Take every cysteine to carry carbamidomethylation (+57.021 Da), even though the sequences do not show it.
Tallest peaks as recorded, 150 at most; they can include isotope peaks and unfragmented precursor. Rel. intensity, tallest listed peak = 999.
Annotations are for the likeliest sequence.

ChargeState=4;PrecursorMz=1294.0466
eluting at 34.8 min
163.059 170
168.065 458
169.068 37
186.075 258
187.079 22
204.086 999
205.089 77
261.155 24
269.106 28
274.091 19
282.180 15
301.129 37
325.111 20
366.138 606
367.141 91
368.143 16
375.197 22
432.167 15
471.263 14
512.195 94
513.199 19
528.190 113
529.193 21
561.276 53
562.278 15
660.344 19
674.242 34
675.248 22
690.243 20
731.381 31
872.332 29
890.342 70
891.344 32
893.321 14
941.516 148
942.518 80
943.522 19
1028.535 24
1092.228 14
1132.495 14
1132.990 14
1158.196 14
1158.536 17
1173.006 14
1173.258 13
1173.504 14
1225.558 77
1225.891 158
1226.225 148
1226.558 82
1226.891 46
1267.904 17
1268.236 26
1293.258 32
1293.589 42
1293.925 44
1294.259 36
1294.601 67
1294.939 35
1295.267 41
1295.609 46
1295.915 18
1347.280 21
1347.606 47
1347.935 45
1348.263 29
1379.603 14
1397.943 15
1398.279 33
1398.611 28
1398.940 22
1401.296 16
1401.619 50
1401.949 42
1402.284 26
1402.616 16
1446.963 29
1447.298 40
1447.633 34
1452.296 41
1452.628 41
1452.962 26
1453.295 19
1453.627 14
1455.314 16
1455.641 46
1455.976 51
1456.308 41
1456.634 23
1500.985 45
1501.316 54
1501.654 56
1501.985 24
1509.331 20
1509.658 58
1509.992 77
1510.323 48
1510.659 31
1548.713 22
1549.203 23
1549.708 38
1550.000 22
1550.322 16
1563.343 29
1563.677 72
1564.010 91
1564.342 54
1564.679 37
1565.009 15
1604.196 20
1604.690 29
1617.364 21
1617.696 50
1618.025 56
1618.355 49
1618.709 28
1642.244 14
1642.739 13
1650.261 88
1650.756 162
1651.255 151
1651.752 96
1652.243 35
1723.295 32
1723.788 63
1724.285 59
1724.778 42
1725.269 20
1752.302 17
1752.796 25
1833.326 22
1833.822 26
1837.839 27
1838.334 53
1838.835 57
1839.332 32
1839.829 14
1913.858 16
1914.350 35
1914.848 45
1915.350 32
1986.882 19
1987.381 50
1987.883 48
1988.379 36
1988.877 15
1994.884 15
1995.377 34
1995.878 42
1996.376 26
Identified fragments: 261.155 (y3 +GGK); 375.197 (y4 +N); 561.276 (y5 +W); 660.344 (y6 +V); 731.381 (y7 +A); 941.516 (y9 +PI); 471.263 (y9^2); 269.106 (b2 +MH); 432.167 (b3 +Y); 890.342 (b7); 872.332 (b7-H2O); 168.065 (ox HexNAc-2H2O); 186.075 (ox HexNAc-H2O); 204.086 (ox HexNAc); 366.138 (ox HexHexNAc); 512.195 (ox HexHexNAcFuc); 528.190 (ox Hex2HexNAc); 1548.713 (Y0^2); 1650.261 (Y1^2); 1723.295 (Y1+Fuc^2); 1913.858 (Y4^2); 1994.884 (Y5^2); 282.180 (int(PIA)); 301.129 (int(HY)); 169.068 (ox HexNAc-2H2O+i); 187.079 (ox HexNAc-H2O+i); 205.089 (ox HexNAc+i); 367.141 (ox HexHexNAc+i); 368.143 (ox HexHexNAc+2i); 513.199 (ox HexHexNAcFuc+i); 529.193 (ox Hex2HexNAc+i); 562.278 (y5+i); 891.344 (b7+i); 942.518 (y9+i); 943.522 (y9+2i); 1549.203 (Y0^2+i); 1549.708 (Y0^2+2i); 1650.756 (Y1^2+i); 1651.255 (Y1^2+2i); 1651.752 (Y1^2+3i); 1723.788 (Y1+Fuc^2+i); 1724.285 (Y1+Fuc^2+2i); 1724.778 (Y1+Fuc^2+3i); 1914.350 (Y4^2+i); 1914.848 (Y4^2+2i); 1915.350 (Y4^2+3i); 1995.377 (Y5^2+i); 1995.878 (Y5^2+2i); 1996.376 (Y5^2+3i)
Best candidate: MHYDQSQPPYYNVTAM[Oxidation]NVPIAVWNGGK with an N-glycan of about 2077 Da, composition not settled (90%)
Observed mass: 5172.157 Da

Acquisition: Digested with trypsin. Fragmentation used: HCD.